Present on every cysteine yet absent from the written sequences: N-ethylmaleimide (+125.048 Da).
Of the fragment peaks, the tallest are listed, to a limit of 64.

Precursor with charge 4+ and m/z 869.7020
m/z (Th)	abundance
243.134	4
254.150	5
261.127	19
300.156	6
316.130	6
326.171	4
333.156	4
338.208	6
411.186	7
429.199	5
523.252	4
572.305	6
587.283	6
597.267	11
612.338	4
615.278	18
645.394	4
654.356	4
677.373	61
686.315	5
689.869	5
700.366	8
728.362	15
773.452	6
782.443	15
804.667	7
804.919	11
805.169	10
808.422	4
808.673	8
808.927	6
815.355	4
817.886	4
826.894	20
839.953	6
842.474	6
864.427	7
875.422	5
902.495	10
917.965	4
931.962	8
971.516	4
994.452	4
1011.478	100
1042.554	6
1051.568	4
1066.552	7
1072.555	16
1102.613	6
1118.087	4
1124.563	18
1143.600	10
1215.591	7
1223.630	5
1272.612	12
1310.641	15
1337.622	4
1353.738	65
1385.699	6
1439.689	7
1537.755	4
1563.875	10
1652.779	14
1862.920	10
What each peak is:
y(8)	842.474
y(9) +E	971.516
y(10) +A	1042.554
y(11) +T	1143.600
y(11)^2+	572.305
y(13) +PI	1353.738
y(13)^2+	677.373
y(15) +PI	1563.875
y(15)^2+	782.443
y(16)^2+ +D	839.953
y(31)^3+	1072.555
y(31)^4+	804.667
b(2) +M(+15.99)I	261.127
internal-IDP	326.171
y(31)^4+ 13C	804.919
y(31)^4+ 13C2	805.169
Rank 1: M(+15.99)IPSLSGGIYKFDGDSIDPIPITAEHLLSSSAK [probable]
Mods: oxidation on M1 | Molecular formula: C155H247N37O51S | Precursor error: +5.7 ppm | Matched intensity: 37% | Cleavages seen: 8 of 32 | Source protein: Eukaryotic translation initiation factor 2-alpha kinase (PEK, Q9NIV1) | Protein's organism: Drosophila melanogaster | Precursor neutral mass: 3474.779 Da | Residues the ladder does not order: M1-I2, P3-I17, P19-I20, P21-I22, H26-K33

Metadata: Taxon: Drosophila melanogaster. The sample: strain: S2R+; material: cells; genotype: control knockdown (lacZ dsRNA). Protein digestion was performed with trypsin. The instrument in this experiment was Q Exactive Plus; ions were fragmented by HCD.